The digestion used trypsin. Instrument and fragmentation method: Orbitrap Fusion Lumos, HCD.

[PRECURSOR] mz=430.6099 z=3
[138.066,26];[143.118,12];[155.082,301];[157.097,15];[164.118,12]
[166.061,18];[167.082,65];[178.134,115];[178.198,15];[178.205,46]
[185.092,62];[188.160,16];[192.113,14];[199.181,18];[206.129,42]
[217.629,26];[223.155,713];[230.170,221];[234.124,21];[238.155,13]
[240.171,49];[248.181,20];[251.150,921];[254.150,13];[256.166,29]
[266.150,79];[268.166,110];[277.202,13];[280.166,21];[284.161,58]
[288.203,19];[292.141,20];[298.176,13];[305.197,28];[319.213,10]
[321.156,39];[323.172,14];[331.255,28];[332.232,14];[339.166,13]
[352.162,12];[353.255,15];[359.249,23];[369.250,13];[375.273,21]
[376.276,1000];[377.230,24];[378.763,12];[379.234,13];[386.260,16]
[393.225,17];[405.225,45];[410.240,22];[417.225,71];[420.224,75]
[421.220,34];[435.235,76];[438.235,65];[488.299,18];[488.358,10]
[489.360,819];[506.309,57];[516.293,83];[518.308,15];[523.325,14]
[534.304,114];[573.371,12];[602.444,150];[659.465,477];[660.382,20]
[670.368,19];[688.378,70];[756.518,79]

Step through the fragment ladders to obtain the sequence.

With a charge of 3+, the precursor at m/z 430.6099 amounts to 1288.808 Da as a neutral molecule.

y ions: C-terminus first, starting mass water plus a proton (19.018):
y1 376.276: +357.258 = K(+229.16)
y2 489.360: +113.084 = L/I
y3 602.444: +113.084 = L/I
y4 659.465: +57.021 = G
y5 756.518: +97.053 = P
Delta mass, final y ion to intact peptide (MH+): 533.30 = residues left unassigned

b ions read from the N-terminal end; the starting point is a proton (1.007):
b2 251.150: +250.143 = a gap that fits H + L/I (order open)
b4 435.235: +184.085 = a gap that fits P + S (order open)
b5 534.304: +99.069 = V
b7 688.378: +154.074 = a gap that fits G + P (order open)
Gap between the last b ion and the whole peptide (MH+, less water): 583.43 = residues left unassigned

Putting the steps together: [gap 250.143][gap 184.085]VPGLLK(tmt). This is not a full sequence. Mass does not tell L from I, so L stands for either.

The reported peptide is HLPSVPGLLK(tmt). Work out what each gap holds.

The gap of 250.143 is HL, calculated 250.143.
The gap of 184.085 is PS, calculated 184.085.
Calculated mass 1288.807 Da; observed 1288.808 Da.

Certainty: 99%
Peak labels: y1 = 376.276; y2 = 489.360; y3 = 602.444; y4 = 659.465; y5 = 756.518; y5++ = 378.763; b2 = 251.150; b4 = 435.235; b5 = 534.304; b7 = 688.378; y1-NH3 = 359.249; b4-H2O = 417.225; b5-H2O = 516.293; b7-H2O = 670.368; a2 = 223.155; a5 = 506.309; a7 = 660.382; internal PG = 155.082; internal PS-CO = 157.097; internal PS-H2O = 167.082; internal PS = 185.092; internal VPG = 254.150; internal PSV-H2O = 266.150; internal PGL = 268.166; internal LPS-H2O = 280.166; internal PSV = 284.161; internal LPS = 298.176; internal PSVPG = 438.235; cleaved tag = 230.170